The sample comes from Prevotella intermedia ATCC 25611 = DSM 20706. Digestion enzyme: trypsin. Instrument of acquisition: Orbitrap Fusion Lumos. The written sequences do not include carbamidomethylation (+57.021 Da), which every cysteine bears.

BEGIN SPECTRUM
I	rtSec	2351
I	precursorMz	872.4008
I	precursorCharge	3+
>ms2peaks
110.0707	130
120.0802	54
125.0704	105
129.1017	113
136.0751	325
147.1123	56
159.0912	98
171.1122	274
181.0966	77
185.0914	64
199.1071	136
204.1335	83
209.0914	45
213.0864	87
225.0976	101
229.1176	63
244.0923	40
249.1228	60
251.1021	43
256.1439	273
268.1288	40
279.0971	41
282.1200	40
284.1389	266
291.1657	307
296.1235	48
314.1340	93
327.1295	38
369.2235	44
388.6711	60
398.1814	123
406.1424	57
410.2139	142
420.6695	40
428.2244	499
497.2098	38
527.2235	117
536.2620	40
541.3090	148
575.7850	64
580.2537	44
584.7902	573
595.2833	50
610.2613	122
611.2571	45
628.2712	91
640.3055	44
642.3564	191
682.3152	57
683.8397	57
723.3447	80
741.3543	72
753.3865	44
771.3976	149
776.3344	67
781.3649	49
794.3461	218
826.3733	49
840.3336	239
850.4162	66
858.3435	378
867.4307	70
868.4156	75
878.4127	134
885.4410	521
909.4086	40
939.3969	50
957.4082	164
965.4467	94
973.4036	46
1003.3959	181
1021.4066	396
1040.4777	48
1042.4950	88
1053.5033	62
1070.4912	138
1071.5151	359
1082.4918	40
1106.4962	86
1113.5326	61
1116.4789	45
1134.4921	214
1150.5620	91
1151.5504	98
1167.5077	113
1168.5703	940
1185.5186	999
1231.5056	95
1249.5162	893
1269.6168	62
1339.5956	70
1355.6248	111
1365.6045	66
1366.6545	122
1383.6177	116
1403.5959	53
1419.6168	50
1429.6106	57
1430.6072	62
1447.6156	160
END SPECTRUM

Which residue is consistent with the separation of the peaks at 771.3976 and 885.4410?
Gap of 114.0434 observed, consistent with residue mass 114.0429 for asparagine (N).

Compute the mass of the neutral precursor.
Take the m/z, subtract 1.00728, multiply what remains by 3, and you get 2614.181 Da.

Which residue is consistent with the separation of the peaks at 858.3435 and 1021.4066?
The observed gap, 163.0631, agrees with the residue mass of tyrosine (Y), 163.0633.

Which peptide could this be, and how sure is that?
EFM[Oxidation]RYDYIDPTPWNETIHSGK (0.99)

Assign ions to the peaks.
1185.5186 b9-64; 1168.5703 y10; 1249.5162 b9; 584.7902 y10(2+); 885.4410 y8; 428.2244 y4; 1021.4066 b7; 858.3435 b6; 1071.5151 y9; 136.0751 Y immonium; 291.1657 y3; 171.1122 PT-28 internal; 256.1439 PW-28 internal; 284.1389 PW internal; 840.3336 b6-18; 794.3461 b6-64; 1134.4921 b8; 642.3564 y6; 1003.3959 b7-18; 957.4082 b7-64; 1447.6156 b11; 771.3976 y7; 541.3090 y5; 410.2139 y4-18; 1070.4912 b8-64; 199.1071 PT internal; 110.0707 H immonium; 398.1814 PWN internal; 527.2235 PWNE internal; 1383.6177 b11-64; 129.1017 y1-18; 225.0976 HS internal; 1151.5504 y10-17; 159.0912 W immonium; 1231.5056 b9-18; 314.1340 DPT internal; 1150.5620 y10-18; 628.2712 PWNET internal; 213.0864 DP internal; 1106.4962 a8; 204.1335 y2; 181.0966 PT-18 internal; 868.4156 y8-17; 741.3543 y13(2+); 867.4307 y8-18; 575.7850 y10-18(2+); 185.0914 DP-28 internal; 229.1176 ID internal; 1269.6168 y11; 1430.6072 b11-18 isotope; 1053.5033 y9-18; 249.1228 a2; 406.1424 b3-18; 1429.6106 b11-18; 683.8397 y12(2+); 147.1123 y1; 120.0802 F immonium; 1419.6168 a11; 296.1235 DPT-18 internal; 1116.4789 b8-18; 580.2537 b4; 753.3865 y7-18; 251.1021 YD-28 internal; 279.0971 YD internal; 244.0923 NE internal; 420.6695 b6-18(2+); 536.2620 y9(2+); 282.1200 b4-17(2+)